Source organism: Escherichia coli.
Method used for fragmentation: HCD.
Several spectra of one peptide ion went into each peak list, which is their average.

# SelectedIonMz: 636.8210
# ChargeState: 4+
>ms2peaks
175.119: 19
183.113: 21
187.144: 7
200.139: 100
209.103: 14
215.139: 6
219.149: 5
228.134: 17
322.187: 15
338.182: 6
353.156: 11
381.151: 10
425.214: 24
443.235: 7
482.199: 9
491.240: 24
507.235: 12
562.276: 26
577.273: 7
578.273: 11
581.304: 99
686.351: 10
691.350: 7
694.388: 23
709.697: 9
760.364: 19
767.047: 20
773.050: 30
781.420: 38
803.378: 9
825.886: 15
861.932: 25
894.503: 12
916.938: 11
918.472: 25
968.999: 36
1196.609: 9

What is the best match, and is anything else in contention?
NIGDAHTIGTRPDNGMLSLGVSYR
Conf.: 99%
Close rivals: none close

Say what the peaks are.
{"200.14": "a2", "581.30": "y5", "781.42": "y7", "969.00": "y18^2+", "773.05": "y22^3+", "918.47": "y17^2+", "861.93": "y16^2+", "425.21": "y3", "694.39": "y6", "760.36": "b15^2+", "175.12": "y1", "228.13": "b2", "825.89": "b16^2+", "209.10": "internal AH", "894.50": "y8", "916.94": "b18-18^2+", "381.15": "internal GDAH", "1196.61": "y11", "187.14": "internal TI-28", "338.18": "y2", "215.14": "internal TI"}